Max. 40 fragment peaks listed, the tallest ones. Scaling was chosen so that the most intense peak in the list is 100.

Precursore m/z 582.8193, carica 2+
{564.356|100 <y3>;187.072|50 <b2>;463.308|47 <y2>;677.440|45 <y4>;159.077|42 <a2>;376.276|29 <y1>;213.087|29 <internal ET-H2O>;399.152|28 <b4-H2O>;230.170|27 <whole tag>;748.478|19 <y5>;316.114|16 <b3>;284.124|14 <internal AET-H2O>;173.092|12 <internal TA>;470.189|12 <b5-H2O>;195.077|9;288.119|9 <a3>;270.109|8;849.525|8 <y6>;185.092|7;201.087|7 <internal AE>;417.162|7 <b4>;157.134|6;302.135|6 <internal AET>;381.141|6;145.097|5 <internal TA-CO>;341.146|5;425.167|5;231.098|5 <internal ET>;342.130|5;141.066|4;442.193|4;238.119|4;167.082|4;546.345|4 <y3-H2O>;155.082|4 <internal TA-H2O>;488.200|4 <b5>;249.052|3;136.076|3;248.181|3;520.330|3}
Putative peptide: DAETAITSK[+229.1629]
Conf.: very high
Modifications: a TMT 6/10/11-plex tag on K9 | Error: +0.3 ppm | Share of listed intensity explained: 86% | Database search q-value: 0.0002 | Taxon: Drosophila melanogaster | Observed mass: 1163.624 Da

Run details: Species of origin: Drosophila melanogaster. Sample conditions: extract: iPOND streptavidin pull-down of EdU-labelled nascent chromatin; multiplexed conditions: EdU pulse and thymidine chase replicates. Proteins were proteolysed with trypsin. Note that fragmentation was by HCD.